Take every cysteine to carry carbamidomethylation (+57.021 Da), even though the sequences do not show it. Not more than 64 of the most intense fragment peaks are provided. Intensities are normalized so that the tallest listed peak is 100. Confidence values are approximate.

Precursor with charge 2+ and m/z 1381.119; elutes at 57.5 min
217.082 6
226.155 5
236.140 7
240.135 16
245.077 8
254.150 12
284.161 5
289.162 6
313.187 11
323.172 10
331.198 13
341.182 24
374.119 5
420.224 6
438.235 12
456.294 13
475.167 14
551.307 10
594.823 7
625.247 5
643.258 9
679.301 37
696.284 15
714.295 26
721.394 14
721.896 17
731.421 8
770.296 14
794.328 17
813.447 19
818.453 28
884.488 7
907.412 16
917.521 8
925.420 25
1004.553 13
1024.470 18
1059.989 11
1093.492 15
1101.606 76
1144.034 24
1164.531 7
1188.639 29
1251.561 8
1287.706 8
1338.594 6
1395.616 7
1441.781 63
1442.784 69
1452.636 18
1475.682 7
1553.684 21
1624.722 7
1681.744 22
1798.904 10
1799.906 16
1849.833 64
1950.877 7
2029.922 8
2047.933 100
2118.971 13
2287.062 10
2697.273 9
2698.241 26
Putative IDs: {"N[Deamidated]EETPAAPTPAGATGGSSAWLDSSSENR": "almost certain"}
Modified residues: deamidation on N1 | Theoretical neutral mass: 2760.2111 Da | Explained intensity: 53% | Cleavages seen: 20 of 27 | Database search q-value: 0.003 | Protein match: Mitochondrial antiviral-signaling protein (MAVS, Q7Z434) | Organism: Homo sapiens | Neutral mass: 2760.223 Da
Fragment matches: [(217.082, "a_2"), (240.135, "internal-PAA"), (245.077, "b_2"), (289.162, "y_2"), (341.182, "internal-TPAA"), (374.119, "b_3"), (438.235, "internal-PAAPT"), (475.167, "b_4"), (625.247, "b_6-H2O"), (643.258, "b_6"), (679.301, "y_6"), (696.284, "b_7-H2O"), (714.295, "b_7"), (794.328, "y_7"), (907.412, "y_8"), (925.420, "y_19 2+"), (1024.470, "y_21 2+"), (1059.989, "y_22 2+"), (1093.492, "y_9"), (1144.034, "y_24 2+"), (1164.531, "y_10"), (1251.561, "y_11"), (1338.594, "y_12"), (1395.616, "y_13"), (1452.636, "y_14"), (1553.684, "y_15"), (1624.722, "y_16"), (1681.744, "y_17"), (1849.833, "y_19"), (1950.877, "y_20"), (2029.922, "y_21-H2O"), (2047.933, "y_21"), (2118.971, "y_22"), (2287.062, "y_24")]

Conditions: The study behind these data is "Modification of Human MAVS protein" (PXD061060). The sample originates from Homo sapiens. HEK293 cells transfected with MAVS plasmid 24 h; MAVS immunoprecipitated, SDS-PAGE band excised, DTT/iodoacetamide, trypsin in-gel digestion; C18 nanoLC 85-min gradient, Ultimate 3000 coupled to Orbitrap Exploris 480. Conditions of this sample: strain: HEK293; material: immunoprecipitated MAVS protein gel band; genotype: MAVS overexpression (plasmid transfection); time: 24 h after transfection; extract: MAVS immunoprecipitation, in-gel trypsin digest. Enzyme used for proteolysis: trypsin. Fragmentation by HCD; spectra measured on Orbitrap Exploris 480.